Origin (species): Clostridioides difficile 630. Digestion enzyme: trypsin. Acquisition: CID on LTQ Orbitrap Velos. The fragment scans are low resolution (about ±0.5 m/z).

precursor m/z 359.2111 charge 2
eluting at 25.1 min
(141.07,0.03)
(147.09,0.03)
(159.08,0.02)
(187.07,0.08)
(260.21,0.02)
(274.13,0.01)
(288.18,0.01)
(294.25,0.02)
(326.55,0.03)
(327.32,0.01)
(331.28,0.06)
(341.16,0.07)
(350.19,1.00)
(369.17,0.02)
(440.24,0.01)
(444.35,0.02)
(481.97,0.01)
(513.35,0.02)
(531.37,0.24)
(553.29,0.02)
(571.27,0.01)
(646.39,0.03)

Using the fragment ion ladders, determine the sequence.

From precursor m/z 359.2111 and charge 2+, the neutral mass comes to 716.408 Da.

y ladder (C-terminus first), start = water + proton (19.018):
y1 147.09: +128.07 = K/Q
y2 260.21: +113.12 = L/I
y3 331.28: +71.07 = A
y5 531.37: +200.09 = a gap consistent with A + E, or L/I + S, or T + V
y6 646.39: +115.02 = D
Difference between MH+ and the last y ion: 71.02 = A

b-ion series, N-terminus onward, starting at 1.007 (a proton):
b? 187.07: +186.06 = a gap consistent with W, or A + D, or E + G, or S + V
b? 274.13: +87.06 = S

Given the precursor mass, the b ion at 274.13 and the y ion at 331.28 break bonds that are 113.01 apart: L/I

The matched peptide reads ADSIALK and has a calculated mass of 716.407 Da. Caveat: nothing in these steps tells L from I or K from Q.

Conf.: very strong
Assignments: y1 147.09; a2 159.08; b2 187.07; y2 260.21; b3 274.13; y3 331.28; precursor-H2O^2 350.19; b4-H2O 369.17; b5-H2O 440.24; y5 531.37; b6-H2O 553.29; y6 646.39